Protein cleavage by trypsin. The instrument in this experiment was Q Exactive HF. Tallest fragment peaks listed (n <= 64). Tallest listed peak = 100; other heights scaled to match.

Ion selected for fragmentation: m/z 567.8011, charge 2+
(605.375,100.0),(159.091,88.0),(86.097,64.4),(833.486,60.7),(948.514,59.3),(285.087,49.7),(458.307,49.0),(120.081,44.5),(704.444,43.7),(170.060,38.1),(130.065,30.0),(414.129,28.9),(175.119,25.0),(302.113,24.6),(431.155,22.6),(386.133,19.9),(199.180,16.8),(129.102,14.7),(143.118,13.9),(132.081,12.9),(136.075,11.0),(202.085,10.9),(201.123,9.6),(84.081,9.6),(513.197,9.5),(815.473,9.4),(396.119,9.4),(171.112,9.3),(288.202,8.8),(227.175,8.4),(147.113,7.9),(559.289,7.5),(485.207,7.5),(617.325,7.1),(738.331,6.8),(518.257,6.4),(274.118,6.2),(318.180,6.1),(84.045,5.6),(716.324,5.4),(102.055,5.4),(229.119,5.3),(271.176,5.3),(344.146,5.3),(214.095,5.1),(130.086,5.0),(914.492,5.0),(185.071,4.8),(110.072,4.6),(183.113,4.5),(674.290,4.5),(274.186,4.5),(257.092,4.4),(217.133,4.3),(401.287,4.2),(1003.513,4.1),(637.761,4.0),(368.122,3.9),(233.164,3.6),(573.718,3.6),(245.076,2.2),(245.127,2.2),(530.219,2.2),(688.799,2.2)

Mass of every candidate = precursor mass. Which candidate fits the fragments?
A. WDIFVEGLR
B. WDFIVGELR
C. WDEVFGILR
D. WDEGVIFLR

Candidate C, WDEVFGILR. Tally of matched b and y ions: 5 for A, 5 for B, 11 for C and 7 for D.

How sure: very strong, 99%
Fragment ions: 175.12 y1 | 288.20 y2 | 401.29 y3 | 458.31 y4 | 605.38 y5 | 704.44 y6 | 833.49 y7 | 948.51 y8 | 302.11 b2 | 431.16 b3 | 530.22 b4 | 271.18 y2-17 | 815.47 y7-18 | 274.12 a2 | 559.29 p-17(2+) | 199.18 int. IL-28 | 201.12 int. EV-28 | 227.18 int. IL | 229.12 int. EV | 245.08 int. DE | 344.15 int. DEV | 84.05 Imm-E-18 | 86.10 Imm-L/I | 102.06 Imm-E | 120.08 Imm-F | 159.09 Imm-W
Probably mixed in: AVFIDLEPTVVDEVR, 3+, precursor 567.97. Ions: 171.11 b2 | 274.19 y2 | 318.18 b3 | 518.26 y4 | 617.33 y5 | 914.49 y8